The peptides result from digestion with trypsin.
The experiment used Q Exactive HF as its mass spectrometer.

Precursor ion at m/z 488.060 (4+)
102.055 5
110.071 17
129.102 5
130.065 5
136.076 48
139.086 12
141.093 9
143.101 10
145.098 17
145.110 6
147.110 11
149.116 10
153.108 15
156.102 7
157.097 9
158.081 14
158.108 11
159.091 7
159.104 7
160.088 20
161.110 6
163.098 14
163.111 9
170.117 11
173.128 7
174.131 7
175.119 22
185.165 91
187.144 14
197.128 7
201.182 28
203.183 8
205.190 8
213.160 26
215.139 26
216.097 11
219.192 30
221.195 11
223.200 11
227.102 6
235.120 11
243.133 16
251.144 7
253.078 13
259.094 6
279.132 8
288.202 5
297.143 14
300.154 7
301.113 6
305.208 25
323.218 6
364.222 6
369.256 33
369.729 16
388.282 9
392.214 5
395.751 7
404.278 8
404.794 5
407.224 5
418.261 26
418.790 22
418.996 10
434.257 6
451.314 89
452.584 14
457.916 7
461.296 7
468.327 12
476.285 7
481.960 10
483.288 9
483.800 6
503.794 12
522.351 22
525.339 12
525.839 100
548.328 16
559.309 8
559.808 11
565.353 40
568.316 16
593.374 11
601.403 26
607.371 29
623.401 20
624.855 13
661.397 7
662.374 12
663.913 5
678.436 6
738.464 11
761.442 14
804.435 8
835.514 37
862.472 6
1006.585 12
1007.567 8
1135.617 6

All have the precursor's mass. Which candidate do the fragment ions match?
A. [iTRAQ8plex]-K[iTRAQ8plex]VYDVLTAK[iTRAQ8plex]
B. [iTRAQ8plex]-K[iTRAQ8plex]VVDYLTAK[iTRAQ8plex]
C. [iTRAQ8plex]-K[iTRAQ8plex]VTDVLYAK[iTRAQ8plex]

Answer: B

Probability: 0.99
What each peak is:
  136.076 imm. Y
  369.256 b1^2
  418.790 b2^2
  451.314 y1
  468.327 b3^2
  483.800 precursor-NH3^4
  522.351 y2
  525.839 b4^2
  607.371 b5^2
  623.401 y3
  663.913 b6^2